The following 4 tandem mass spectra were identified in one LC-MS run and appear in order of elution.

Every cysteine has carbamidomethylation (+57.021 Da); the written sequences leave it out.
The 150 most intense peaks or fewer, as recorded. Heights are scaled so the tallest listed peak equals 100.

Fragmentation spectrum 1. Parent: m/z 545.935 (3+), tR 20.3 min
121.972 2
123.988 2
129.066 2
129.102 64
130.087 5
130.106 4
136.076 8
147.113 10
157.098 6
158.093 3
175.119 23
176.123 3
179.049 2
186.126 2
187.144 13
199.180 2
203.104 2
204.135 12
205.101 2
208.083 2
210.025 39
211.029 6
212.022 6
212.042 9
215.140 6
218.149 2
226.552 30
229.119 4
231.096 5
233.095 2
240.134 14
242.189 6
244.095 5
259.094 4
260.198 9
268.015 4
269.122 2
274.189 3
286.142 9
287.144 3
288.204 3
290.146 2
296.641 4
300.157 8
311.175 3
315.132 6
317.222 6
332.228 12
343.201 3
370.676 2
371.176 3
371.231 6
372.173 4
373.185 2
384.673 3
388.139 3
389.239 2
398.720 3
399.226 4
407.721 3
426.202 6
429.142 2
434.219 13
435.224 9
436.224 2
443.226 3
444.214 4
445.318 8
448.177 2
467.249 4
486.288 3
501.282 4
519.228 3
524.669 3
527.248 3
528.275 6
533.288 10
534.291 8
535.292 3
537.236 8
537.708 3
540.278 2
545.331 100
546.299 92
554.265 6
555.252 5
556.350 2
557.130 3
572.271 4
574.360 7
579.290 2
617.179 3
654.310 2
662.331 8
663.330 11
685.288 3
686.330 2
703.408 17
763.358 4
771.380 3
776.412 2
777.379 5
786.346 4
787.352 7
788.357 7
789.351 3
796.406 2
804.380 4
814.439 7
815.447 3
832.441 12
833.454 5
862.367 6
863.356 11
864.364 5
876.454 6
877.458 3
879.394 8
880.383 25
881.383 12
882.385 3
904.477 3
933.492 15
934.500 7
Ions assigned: 147.113 (y1) | 204.135 (y2) | 332.228 (y3) | 445.318 (y4) | 574.360 (y5) | 703.408 (y6) | 832.441 (y7) | 933.492 (y8) | 467.249 (y8^2+) | 654.310 (y11^2+) | 444.214 (b4) | 572.271 (b5) | 129.102 (y1-H2O) | 130.087 (y1-NH3) | 556.350 (y5-H2O) | 343.201 (y6-H2O^2+) | 814.439 (y7-H2O) | 407.721 (y7-H2O^2+) | 240.134 (b2-H2O) | 311.175 (b3-H2O) | 426.202 (b4-H2O) | 554.265 (b5-H2O) | 555.252 (b5-NH3) | 685.288 (b6-H2O) | 786.346 (b7-H2O) | 315.132 (internal-ADQ) | 371.231 (internal-ELK) | 388.139 (internal-EEE) | 443.226 (internal-KADQ) | 130.106 (y1-H2O 13C) | 815.447 (y7-H2O 13C) | 934.500 (y8 13C)
Match: EKADQMTEEELKGK (high)

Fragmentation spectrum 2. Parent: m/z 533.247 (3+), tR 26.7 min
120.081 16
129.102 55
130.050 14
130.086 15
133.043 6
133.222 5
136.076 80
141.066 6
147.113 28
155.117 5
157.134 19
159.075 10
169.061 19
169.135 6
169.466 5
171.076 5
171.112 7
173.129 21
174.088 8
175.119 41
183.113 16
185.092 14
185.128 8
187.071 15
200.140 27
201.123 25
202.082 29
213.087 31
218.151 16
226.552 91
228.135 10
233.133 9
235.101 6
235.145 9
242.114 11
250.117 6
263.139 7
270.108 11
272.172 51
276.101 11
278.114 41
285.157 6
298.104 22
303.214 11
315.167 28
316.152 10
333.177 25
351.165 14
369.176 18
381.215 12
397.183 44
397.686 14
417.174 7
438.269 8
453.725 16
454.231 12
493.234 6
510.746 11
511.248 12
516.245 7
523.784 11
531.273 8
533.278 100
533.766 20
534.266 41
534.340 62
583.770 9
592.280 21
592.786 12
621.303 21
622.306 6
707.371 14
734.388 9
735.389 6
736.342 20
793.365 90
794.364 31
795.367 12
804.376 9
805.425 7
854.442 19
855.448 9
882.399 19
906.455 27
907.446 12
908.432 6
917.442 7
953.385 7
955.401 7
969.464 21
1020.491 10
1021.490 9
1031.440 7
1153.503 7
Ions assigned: 175.119 (y1) | 303.214 (y2) | 592.280 (y4) | 736.342 (y6) | 793.365 (y7) | 397.183 (y7^2+) | 906.455 (y8) | 453.725 (y8^2+) | 1020.491 (y9) | 510.746 (y9^2+) | 187.071 (b2) | 583.770 (y10-NH3^2+) | 169.061 (b2-H2O) | 298.104 (b3-H2O) | 159.075 (a2) | 202.082 (internal-GGS) | 228.135 (internal-IGG) | 285.157 (internal-NIG) | 315.167 (internal-IGGS) | 133.043 (immonium C(cam)) | 136.076 (immonium Y) | 397.686 (y7^2+ 13C) | 454.231 (y8^2+ 13C) | 511.248 (y9^2+ 13C) | 794.364 (y7 13C) | 795.367 (y7 13C2) | 1021.490 (y9 13C)
Match: EGEVYNIGGSCEKR (high)

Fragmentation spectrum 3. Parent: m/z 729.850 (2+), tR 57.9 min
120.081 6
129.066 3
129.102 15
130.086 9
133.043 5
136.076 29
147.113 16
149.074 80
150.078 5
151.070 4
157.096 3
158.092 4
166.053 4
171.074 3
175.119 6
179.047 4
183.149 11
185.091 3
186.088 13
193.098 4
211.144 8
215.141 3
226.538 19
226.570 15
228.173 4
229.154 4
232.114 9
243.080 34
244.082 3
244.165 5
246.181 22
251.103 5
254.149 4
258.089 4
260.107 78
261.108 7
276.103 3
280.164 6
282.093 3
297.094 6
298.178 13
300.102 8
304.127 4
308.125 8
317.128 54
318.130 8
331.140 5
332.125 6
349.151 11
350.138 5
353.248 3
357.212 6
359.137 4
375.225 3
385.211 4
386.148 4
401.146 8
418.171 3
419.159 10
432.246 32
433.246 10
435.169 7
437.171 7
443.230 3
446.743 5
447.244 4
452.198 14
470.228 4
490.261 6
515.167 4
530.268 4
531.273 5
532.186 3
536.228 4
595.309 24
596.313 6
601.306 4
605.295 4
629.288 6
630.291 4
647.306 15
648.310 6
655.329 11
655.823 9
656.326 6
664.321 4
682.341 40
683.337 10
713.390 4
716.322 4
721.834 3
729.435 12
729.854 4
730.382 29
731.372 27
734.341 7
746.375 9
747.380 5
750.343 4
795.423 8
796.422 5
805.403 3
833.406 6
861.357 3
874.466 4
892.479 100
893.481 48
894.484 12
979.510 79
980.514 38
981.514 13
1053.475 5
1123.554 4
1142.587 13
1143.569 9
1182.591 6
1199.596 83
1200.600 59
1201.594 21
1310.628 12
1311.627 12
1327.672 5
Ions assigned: 147.113 (y1) | 246.181 (y2) | 375.225 (y3) | 432.246 (y4) | 595.309 (y5) | 682.341 (y6) | 795.423 (y7) | 892.479 (y8) | 446.743 (y8^2+) | 979.510 (y9) | 490.261 (y9^2+) | 1199.596 (y11) | 260.107 (b2) | 317.128 (b3) | 129.102 (y1-H2O) | 130.086 (y1-NH3) | 228.173 (y2-H2O) | 229.154 (y2-NH3) | 357.212 (y3-H2O) | 874.466 (y8-H2O) | 1310.628 (y12-NH3) | 655.329 (y12-H2O^2+) | 655.823 (y12-NH3^2+) | 243.080 (b2-NH3) | 300.102 (b3-NH3) | 232.114 (a2) | 729.854 (parent^2+) | 157.096 (internal-SP-CO) | 158.092 (internal-QG-CO) | 183.149 (internal-PL-CO) | 185.091 (internal-SP) | 186.088 (internal-QG) | 211.144 (internal-PL) | 251.103 (internal-YS) | 280.164 (internal-SPL-H2O) | 298.178 (internal-SPL) | 308.125 (internal-GYS) | 349.151 (internal-QGY) | 385.211 (internal-SPLS) | 647.306 (internal-PLSYGE) | 136.076 (immonium Y) | 244.082 (b2-NH3 13C) | 261.108 (b2 13C) | 318.130 (b3 13C) | 433.246 (y4 13C) | 447.244 (y8^2+ 13C) | 596.313 (y5 13C) | 648.310 (internal-PLSYGE 13C) | 656.326 (y12-NH3^2+ 13C) | 796.422 (y7 13C) | 893.481 (y8 13C) | 894.484 (y8 13C2) | 980.514 (y9 13C) | 981.514 (y9 13C2) | 1200.600 (y11 13C) | 1201.594 (y11 13C2) | 1311.627 (y12-NH3 13C)
Match: MQGYSPLSYGEVK (high)

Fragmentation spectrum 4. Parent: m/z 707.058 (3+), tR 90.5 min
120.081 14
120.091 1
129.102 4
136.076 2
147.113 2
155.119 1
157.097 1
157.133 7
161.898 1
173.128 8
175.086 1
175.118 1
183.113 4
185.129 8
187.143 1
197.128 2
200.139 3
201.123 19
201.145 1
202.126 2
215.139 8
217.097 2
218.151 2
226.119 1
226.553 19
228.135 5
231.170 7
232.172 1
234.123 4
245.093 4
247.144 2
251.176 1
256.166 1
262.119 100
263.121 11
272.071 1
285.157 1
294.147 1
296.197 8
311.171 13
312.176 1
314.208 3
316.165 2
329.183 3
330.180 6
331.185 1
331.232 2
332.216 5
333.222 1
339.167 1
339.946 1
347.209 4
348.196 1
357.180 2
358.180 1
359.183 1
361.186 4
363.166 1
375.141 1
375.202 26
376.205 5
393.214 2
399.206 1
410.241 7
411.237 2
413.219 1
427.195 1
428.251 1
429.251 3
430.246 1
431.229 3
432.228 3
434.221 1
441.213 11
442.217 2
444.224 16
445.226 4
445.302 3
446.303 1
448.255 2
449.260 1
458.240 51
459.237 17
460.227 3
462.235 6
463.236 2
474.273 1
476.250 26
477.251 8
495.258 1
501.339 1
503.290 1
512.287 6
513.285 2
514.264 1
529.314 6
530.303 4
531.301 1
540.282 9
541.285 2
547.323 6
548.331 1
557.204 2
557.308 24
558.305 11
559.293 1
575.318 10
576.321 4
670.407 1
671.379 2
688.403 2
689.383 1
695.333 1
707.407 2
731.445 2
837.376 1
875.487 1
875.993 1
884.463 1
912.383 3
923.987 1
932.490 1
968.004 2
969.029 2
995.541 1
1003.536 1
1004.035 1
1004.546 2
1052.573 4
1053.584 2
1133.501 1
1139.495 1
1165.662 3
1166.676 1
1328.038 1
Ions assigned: 147.113 (y1) | 218.151 (y2) | 331.232 (y3) | 501.339 (y5) | 251.176 (y5^2+) | 731.445 (y7) | 995.541 (y9) | 1052.573 (y10) | 1165.662 (y11) | 875.487 (y17^2+) | 932.490 (y18^2+) | 968.004 (y19^2+) | 1003.536 (y20^2+) | 185.129 (b2) | 256.166 (b3) | 129.102 (y1-H2O) | 200.139 (y2-H2O) | 201.123 (y2-NH3) | 314.208 (y3-NH3) | 923.987 (y18-NH3^2+) | 695.333 (b8-NH3) | 157.133 (a2) | 136.076 (immonium Y) | 202.126 (y2-NH3 13C) | 875.993 (y17^2+ 13C) | 1004.035 (y20^2+ 13C) | 1053.584 (y10 13C)
Match: IAANGDVANKIGTYMVAVLAK (fairly high)

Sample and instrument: Derived from Fervidobacterium pennivorans DSM 9078. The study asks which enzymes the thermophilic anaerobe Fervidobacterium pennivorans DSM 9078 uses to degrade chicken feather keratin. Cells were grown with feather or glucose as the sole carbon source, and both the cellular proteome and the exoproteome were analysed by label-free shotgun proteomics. Digest: trypsin. Data were collected on Orbitrap Exploris 480.